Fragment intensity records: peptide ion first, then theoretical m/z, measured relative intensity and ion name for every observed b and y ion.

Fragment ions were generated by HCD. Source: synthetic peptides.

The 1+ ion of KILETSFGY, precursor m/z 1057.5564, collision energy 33
182.081(22) [y1]
239.103(36) [y2]
242.186(26) [b2]
355.270(70) [b3]
386.171(52) [y3]
473.203(18) [y4]
484.313(96) [b4]
574.251(29) [y5]
585.361(76) [b5]
672.393(82) [b6]
703.293(15) [y6]
816.377(28) [y7]
819.461(100) [b7]
876.483(59) [b8]

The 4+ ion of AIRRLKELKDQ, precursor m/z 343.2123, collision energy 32
147.076(13) [y1]
185.128(5) [b2]
249.169(27) [b4^2]
262.103(9) [y2]
289.856(17) [b7^3]
305.711(10) [b5^2]
327.550(3) [b8^3]
341.230(6) [b3]
369.758(80) [b6^2]
390.198(20) [y3]
408.591(31) [b10^3]
434.280(100) [b7^2]
490.822(45) [b8^2]
497.331(5) [b4]
503.282(7) [y4]
554.869(42) [b9^2]
610.415(10) [b5]
612.383(6) [b10^2]
738.510(4) [b6]
867.552(3) [b7]

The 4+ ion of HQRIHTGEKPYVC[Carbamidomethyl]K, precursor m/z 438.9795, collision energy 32
136.075(9) [immonium Y]
147.113(23) [y1]
211.617(8) [b3^2]
266.125(12) [b2]
307.143(100) [y2]
333.668(92) [y5^2]
336.688(27) [b5^2]
363.197(5) [b9^3]
387.212(13) [b6^2]
395.548(23) [b10^3]
397.715(7) [y6^2]
406.212(63) [y3]
415.723(29) [b7^2]
422.226(15) [b3]
449.902(10) [b11^3]
462.236(4) [y7^2]
480.244(77) [b8^2]
482.925(6) [b12^3]
490.747(5) [y8^2]
496.598(4) [y12^3]
535.310(31) [b4]
539.284(17) [y13^3]
541.271(9) [y9^2]
544.291(64) [b9^2]
569.275(66) [y4]
609.800(4) [y10^2]
666.328(75) [y5]
672.369(19) [b5]
674.349(14) [b11^2]
723.884(7) [b12^2]
794.423(9) [y6]
830.438(6) [b7]
959.481(11) [b8]
980.487(3) [y8]

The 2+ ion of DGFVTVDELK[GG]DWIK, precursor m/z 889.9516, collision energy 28
147.113(13) [y1]
260.197(7) [y2]
320.124(100) [b3]
419.193(21) [b4]
446.276(10) [y3]
520.240(20) [b5]
561.303(20) [y4]
580.801(4) [y8^2]
619.309(5) [b6]
630.335(6) [y9^2]
680.859(14) [y10^2]
730.393(17) [y11^2]
734.336(3) [b7]
803.441(25) [y5]
803.927(4) [y12^2]
863.378(5) [b8]
916.525(17) [y6]
976.462(4) [b9]
1045.568(22) [y7]
1160.595(87) [y8]
1218.600(4) [b10]
1259.663(51) [y9]
1360.711(96) [y10]
1459.779(14) [y11]
1632.790(3) [b13]